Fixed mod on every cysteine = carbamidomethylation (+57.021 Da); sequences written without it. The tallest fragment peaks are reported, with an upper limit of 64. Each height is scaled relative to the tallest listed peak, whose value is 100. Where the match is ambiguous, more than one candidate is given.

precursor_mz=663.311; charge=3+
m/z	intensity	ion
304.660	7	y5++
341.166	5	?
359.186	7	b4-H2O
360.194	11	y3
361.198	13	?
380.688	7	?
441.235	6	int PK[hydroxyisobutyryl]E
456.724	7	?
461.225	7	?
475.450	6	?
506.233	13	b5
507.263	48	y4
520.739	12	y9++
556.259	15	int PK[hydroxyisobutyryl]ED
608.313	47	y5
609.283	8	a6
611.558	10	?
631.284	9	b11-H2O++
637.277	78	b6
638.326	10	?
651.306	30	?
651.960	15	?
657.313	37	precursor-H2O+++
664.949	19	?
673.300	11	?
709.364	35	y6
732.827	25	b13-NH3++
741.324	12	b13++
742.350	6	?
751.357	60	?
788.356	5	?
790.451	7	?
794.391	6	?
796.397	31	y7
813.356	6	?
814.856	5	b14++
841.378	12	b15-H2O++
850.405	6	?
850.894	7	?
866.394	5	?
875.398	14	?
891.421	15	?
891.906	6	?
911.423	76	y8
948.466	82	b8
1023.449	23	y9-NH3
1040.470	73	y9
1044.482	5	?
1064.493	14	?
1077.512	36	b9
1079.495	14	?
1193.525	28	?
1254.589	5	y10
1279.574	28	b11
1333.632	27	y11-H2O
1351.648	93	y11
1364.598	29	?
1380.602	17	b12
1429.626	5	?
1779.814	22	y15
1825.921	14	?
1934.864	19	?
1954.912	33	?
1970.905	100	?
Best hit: AHPAEMPK[hydroxyisobutyryl]EDSTTFANR [90%]
Mods: hydroxyisobutyrylation on K8
Formula: C84H130N24O30S
Share of listed intensity explained: 62%
Cleavages seen: 11 of 16
Source protein: LIM domain only 7 (Lmo7, A0AAQ4VMW3)
Protein positions: 783-799
Protein's organism: Mus musculus
Observed mass: 1986.911 Da
Residues the ladder does not order: A1-H2, P3-E5, A15-R17

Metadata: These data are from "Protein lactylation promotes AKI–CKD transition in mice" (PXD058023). Species sampled: Mus musculus. Recorded for this sample: material: kidney. Cleavage enzyme: trypsin. Recorded on timsTOF Pro. These are deconvoluted peaks, so an ion of higher charge, the precursor included, can appear at its 1+ m/z.